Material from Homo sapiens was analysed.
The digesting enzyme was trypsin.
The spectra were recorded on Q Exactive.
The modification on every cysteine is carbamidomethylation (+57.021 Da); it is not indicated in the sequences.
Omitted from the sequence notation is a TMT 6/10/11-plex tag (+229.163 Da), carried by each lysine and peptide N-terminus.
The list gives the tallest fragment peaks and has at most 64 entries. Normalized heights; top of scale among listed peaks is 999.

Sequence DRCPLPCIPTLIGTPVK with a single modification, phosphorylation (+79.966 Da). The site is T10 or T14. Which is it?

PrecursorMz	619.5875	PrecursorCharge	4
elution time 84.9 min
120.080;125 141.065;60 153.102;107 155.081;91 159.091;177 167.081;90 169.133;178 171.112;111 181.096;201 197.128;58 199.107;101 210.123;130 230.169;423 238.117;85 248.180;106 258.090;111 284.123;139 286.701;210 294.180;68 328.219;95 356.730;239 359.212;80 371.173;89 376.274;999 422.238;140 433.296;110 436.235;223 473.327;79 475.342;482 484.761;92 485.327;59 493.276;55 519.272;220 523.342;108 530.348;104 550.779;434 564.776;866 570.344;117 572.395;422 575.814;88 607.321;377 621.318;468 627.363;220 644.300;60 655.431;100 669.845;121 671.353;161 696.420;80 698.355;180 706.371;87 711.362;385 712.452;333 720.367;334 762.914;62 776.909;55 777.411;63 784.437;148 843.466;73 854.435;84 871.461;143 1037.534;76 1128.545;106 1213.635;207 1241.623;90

The peptide is DRCPLPCIPTLIGT[Phospho]PVK, with the modification on T14. ion(s): b10^2 at 720.367 and b11^2 at 776.909 | fits: T14 | does not fit: T10.

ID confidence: almost certain
Identified fragments:
376.27: y1
564.78: b7^2
475.34: y2
621.32: b8^2
230.17: tag ion
572.40: y3
711.36: b10-H2O^2
720.37: b10^2
712.45: y5-H3PO4
356.73: y5-H3PO4^2
436.24: b5^2
286.70: y3^2
1213.64: a8
181.10: PT-H2O internal
169.13: PV-CO internal
871.46: b5
669.85: b9^2
171.11: IG internal
258.09: CP internal
1128.55: b7
199.11: PT internal
655.43: y4-H3PO4
328.22: y4-H3PO4^2
484.76: b6^2
1241.62: b8
371.17: CPL internal
854.44: b5-NH3
843.47: a5
777.41: b11^2 13C
644.30: b3-NH3
197.13: PV internal
776.91: b11^2